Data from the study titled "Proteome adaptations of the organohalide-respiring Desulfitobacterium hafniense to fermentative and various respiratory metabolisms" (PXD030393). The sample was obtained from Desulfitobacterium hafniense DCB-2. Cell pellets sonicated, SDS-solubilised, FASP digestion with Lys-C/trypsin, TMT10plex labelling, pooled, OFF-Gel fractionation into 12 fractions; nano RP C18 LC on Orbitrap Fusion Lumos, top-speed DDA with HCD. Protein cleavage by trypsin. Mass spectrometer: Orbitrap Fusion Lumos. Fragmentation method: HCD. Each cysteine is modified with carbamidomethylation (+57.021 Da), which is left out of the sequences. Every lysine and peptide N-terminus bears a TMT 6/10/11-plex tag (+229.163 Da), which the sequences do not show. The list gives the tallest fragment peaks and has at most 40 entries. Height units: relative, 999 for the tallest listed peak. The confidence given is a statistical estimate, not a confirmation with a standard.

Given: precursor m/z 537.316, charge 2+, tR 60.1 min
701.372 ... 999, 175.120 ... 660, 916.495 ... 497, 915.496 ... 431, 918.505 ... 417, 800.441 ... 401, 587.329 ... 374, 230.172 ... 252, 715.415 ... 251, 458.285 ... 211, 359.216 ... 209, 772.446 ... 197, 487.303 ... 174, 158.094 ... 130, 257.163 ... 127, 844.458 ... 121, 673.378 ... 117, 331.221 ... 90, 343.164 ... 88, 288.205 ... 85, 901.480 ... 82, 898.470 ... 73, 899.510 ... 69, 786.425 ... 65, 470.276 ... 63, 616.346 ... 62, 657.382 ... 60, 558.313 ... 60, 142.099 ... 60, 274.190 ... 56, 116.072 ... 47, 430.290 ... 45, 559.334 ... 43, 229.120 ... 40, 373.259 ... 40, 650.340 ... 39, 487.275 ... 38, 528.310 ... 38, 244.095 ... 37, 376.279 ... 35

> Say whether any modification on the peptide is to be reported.
No.

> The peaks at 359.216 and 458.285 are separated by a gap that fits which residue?
gap=99.069; residue=valine (V); residue mass=99.068

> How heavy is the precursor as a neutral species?
The neutral mass is 1072.617 Da, from (m/z − 1.00728) × 2.

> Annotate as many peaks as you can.
158.094	y1-NH3+
175.120	y1+
229.120	internal VE
230.172	tag ion
244.095	internal EN
257.163	y2-NH3+
274.190	y2+
331.221	a1+
343.164	internal VEN
359.216	b1+
373.259	y3+
430.290	a2+
458.285	b2+
470.276	y4-NH3+
487.303	y4+
528.310	p-H2O++
559.334	a3+
587.329	b3+
616.346	y5+
673.378	a4+
701.372	b4+
715.415	y6+
772.446	a5+
800.441	b5+
899.510	b6+

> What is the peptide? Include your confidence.
EVENVVR
Confidence: 0.99

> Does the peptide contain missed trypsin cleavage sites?
No.

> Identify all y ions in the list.
y1, y2, y3, y4, y5 and y6.

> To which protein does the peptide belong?
Cell divisionFtsK/SpoIIIE (Dhaf_3131, B8G093), residues 669 to 675.

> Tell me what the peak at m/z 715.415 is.
The signal at m/z 715.415 is annotated y6+: the last 6 residues (VENVVR), charge 1+.